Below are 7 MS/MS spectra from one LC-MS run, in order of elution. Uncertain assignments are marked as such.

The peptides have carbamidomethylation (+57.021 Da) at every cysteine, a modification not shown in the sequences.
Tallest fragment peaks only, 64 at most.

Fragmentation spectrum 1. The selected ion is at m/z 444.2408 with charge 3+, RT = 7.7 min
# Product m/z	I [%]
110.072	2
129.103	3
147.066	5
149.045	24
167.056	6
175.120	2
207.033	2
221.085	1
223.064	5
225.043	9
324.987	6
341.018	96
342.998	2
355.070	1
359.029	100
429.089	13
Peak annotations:
175.120 y1 +R
Ranked matches: {"KQVDSLANDKGR": 0.60}

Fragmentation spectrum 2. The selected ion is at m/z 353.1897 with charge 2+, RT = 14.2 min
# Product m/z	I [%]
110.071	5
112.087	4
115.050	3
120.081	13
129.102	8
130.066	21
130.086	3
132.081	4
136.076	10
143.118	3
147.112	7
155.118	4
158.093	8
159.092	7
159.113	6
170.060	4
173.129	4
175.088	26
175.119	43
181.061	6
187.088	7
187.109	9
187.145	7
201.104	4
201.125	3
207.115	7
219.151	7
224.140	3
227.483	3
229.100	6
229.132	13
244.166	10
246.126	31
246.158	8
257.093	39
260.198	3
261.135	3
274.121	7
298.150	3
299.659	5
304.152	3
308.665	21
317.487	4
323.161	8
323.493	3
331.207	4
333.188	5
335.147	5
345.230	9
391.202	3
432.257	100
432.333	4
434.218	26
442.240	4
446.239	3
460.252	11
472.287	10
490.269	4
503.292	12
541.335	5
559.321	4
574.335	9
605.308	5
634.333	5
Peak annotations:
175.119 y1 +R
345.230 y3 +GL
432.257 y4 +S
503.292 y5 +A
574.335 y6 +A
274.121 b3 +MAA
158.093 y1-NH3
175.088 a2
246.126 a3
112.087 R-NH3 immonium
Ranked matches: {"MAASGLR": 0.95}
Error: +1.3 ppm | Organism: Bos taurus | Residues whose order the peaks leave open: G5-L6

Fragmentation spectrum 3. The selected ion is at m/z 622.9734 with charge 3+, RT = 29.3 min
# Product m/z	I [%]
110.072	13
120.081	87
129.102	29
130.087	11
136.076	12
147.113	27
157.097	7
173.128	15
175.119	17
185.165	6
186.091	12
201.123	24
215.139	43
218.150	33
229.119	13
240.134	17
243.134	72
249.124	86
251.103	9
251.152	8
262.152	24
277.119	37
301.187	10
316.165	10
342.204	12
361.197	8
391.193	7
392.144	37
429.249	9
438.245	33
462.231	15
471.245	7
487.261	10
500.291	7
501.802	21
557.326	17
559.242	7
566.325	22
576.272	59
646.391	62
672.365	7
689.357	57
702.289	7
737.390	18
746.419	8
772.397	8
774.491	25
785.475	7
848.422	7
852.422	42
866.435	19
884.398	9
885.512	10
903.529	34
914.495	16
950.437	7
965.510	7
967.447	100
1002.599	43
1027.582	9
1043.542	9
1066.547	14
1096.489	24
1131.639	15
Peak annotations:
147.113 y1 +K
438.245 y4 +PGH
737.390 y7 +GLE
866.435 y8 +E
965.510 y9 +V
1066.547 y10 +T
157.097 b2 +VG
702.289 b7
130.087 y1-NH3
848.422 y8-H2O
689.357 y13-H2O 2+
884.398 b9-H2O
129.102 a2
110.072 H immonium
Ranked matches: {"VGGEETEVTVEGLEPGHK": 0.90}
Error: -1.2 ppm | Residues whose order the peaks leave open: V1-G2, G3-E7, G12-E14, P15-H17

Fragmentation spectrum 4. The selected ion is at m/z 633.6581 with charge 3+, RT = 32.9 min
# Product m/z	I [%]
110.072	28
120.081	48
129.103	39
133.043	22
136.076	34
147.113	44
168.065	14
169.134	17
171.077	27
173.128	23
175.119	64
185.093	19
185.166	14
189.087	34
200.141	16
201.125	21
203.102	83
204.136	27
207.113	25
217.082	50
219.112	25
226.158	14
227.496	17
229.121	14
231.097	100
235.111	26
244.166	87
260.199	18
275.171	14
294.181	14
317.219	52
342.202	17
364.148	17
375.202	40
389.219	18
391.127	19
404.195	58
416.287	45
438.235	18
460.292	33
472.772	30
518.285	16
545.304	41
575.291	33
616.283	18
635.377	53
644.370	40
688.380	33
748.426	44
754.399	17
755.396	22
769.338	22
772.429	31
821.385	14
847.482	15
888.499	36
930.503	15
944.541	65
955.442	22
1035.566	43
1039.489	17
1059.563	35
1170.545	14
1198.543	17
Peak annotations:
175.119 y1 +R
545.304 y4 +EQL
644.370 y5 +V
772.429 y6 +Q
930.503 y8 +SA
769.338 b6
755.396 y6-NH3
185.166 a2
110.072 H immonium
133.043 C(cam) immonium
Ranked matches: {"VLCHMQLSSAQVEQLR": 0.90}
Error: +1.2 ppm | Organism: Bos taurus | Residues whose order the peaks leave open: V1-Q6, L7-S8, S9-A10, E13-L15

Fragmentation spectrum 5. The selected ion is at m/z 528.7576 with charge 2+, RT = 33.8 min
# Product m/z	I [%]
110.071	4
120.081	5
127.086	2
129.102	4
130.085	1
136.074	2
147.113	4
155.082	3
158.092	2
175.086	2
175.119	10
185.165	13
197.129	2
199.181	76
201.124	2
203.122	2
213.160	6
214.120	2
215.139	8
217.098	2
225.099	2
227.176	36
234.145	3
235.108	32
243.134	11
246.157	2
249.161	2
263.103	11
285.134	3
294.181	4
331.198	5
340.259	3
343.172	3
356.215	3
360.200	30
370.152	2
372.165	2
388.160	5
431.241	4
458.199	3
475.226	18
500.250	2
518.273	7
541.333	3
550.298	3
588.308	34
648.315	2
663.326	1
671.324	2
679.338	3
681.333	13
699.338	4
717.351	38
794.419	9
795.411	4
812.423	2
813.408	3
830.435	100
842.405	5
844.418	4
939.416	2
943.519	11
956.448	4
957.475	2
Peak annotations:
147.113 y1 +K
294.181 y2 +F
431.241 y3 +H
518.273 y4 +S
681.333 y5 +Y
794.419 y6 +L
263.103 b2 +DF
129.102 y1-H2O
130.085 y1-NH3
663.326 y5-H2O
235.108 a2
110.071 H immonium
120.081 F immonium
136.074 Y immonium
Ranked matches: {"DFLYSHFK": 0.90}
Error: -6.6 ppm | Organism: Bos taurus | Residues whose order the peaks leave open: D1-F2
Looks chimeric with: IILEIDNAR (2+), giving y1 175.119, b2 227.176, y2 246.157, b3 340.259, y3 360.200, y4 475.226, y5 588.308, y6 717.351, y7 830.435, y8 943.519

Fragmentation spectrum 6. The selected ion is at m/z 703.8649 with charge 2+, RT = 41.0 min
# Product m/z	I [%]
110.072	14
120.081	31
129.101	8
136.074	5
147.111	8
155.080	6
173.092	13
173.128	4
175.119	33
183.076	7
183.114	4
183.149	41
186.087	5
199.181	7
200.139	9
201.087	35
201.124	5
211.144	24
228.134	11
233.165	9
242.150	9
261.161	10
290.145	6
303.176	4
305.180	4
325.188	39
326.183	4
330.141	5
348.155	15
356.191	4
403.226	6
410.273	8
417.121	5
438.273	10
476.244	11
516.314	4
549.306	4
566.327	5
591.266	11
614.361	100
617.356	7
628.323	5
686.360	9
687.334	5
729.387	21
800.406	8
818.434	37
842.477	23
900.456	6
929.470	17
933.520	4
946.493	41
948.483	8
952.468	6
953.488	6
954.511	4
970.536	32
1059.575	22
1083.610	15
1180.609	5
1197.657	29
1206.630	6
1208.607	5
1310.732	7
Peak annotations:
175.119 y1 +R
290.145 y2 +D
403.226 y3 +L
516.314 y4 +L
617.356 y5 +T
818.434 y7 +NS
946.493 y8 +Q
1059.575 y9 +L
1206.630 y10 +F
201.087 b2 +EA
348.155 b3 +F
929.470 y8-NH3
183.076 b2-H2O
330.141 b3-H2O
173.092 a2
356.191 internal-LQN
120.081 F immonium
Ranked matches: {"EAFLQNSTLLDR": 0.99}
Error: -3.5 ppm | Residues whose order the peaks leave open: E1-A2, N6-S7

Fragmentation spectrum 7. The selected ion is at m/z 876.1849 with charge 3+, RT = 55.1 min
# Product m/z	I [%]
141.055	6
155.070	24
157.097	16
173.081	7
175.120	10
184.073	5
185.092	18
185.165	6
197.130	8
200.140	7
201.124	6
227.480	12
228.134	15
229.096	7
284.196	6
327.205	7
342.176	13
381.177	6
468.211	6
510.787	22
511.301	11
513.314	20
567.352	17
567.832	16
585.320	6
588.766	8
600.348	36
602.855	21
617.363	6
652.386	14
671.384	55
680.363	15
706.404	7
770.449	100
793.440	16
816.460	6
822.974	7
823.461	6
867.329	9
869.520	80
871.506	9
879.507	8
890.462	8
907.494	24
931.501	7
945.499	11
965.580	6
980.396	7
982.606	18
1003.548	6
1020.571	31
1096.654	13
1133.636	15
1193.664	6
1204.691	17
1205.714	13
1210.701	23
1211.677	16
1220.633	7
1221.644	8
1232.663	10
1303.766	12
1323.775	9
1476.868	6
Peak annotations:
175.120 y1 +R
513.314 y5
600.348 y6 +S
671.384 y7 +A
770.449 y8 +V
869.520 y9 +V
982.606 y10 +L
1096.654 y11 +N
1210.701 y12 +N
1323.775 y13 +L
185.092 b2 +SP
468.211 b5 +PAD
680.363 b7 +VL
793.440 b8 +I
907.494 b9 +N
1020.571 b10 +I
1204.691 b12 +IA
1303.766 b13 +V
965.580 y10-NH3
1193.664 y12-NH3
1476.868 y15-NH3
890.462 b9-NH3
1003.548 b10-NH3
157.097 a2
197.130 internal-PV
200.140 internal-IN-CO
228.134 internal-IN
284.196 internal-IAV
327.205 internal-VLN
342.176 internal-LNN
381.177 internal-PPAD
Ranked matches: {"SPPADVLINIIAVLNNLVVASPVAAR": 0.98}
Error: +4.2 ppm | Organism: Bos taurus | Residues whose order the peaks leave open: S1-P2, P3-D5, V6-L7, I11-A12, P22-A25

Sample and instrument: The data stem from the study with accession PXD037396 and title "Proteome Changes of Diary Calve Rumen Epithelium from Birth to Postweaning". Organism: Bos taurus. Recorded for this sample: strain: Holstein; material: rumen epithelium. Proteins were cut into peptides with trypsin. Data were collected with HCD fragmentation on Q Exactive HF.